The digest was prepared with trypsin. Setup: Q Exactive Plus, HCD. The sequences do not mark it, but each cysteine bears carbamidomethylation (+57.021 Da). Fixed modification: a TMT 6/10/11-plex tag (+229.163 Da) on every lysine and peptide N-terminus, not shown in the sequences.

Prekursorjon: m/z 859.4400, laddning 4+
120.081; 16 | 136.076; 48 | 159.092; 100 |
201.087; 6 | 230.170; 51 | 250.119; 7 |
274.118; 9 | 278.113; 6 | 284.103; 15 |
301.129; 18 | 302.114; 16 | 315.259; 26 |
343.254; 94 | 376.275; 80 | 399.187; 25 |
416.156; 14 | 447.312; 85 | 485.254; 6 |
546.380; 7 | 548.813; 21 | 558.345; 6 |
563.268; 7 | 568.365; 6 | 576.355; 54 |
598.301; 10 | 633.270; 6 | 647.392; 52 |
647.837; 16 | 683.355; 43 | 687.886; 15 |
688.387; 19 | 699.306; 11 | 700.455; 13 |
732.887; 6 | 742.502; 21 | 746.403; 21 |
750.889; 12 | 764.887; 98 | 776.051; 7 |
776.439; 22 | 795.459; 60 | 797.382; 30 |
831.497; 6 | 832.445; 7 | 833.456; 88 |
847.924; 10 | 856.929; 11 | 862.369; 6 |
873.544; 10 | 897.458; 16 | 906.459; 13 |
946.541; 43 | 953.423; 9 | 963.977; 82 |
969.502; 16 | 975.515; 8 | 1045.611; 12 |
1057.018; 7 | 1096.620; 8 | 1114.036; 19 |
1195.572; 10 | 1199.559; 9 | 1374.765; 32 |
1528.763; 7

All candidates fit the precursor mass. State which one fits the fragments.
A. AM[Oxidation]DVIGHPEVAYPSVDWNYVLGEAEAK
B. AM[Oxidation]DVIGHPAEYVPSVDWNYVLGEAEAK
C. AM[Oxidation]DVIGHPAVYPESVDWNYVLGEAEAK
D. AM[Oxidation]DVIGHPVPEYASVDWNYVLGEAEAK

The answer is AM[Oxidation]DVIGHPEVAYPSVDWNYVLGEAEAK, option A.

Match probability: 0.99
Marked peaks: 136.076 [Y immonium], 159.092 [W immonium], 201.087 [int(EA)], 230.170 [whole tag], 250.119 [int(NY-28)], 274.118 [int(DW-28)], 278.113 [int(NY)], 301.129 [int(WN)], 302.114 [int(DW)], 376.275 [y1], 399.187 [int(PSVD)], 416.156 [int(DWN)], 447.312 [y2], 485.254 [b7(2+)], 558.345 [y3-18], 563.268 [b3], 576.355 [y3], 598.301 [b9(2+)], 647.392 [y4], 647.837 [b10(2+)], 683.355 [b11(2+)], 699.306 [int(PSVDWN)], 764.887 [b12(2+)], 776.439 [y5], 832.445 [b6], 833.456 [y6], 847.924 [b14-18(2+)], 856.929 [b14(2+)], 897.458 [b15-18(2+)], 906.459 [b15(2+)], 946.541 [y7], 963.977 [b16(2+)], 969.502 [b7], 1045.611 [y8], 1057.018 [b17(2+)], 1114.036 [b18(2+)], 1195.572 [b19(2+)], 1528.763 [b12]
Further peaks fit a co-eluting peptide: LPGAFEMPVVAK/2 at m/z 859.01, with 546.380 [y3], 568.365 [b4], 742.502 [y5], 873.544 [y6], 975.515 [b7], 1374.765 [y11]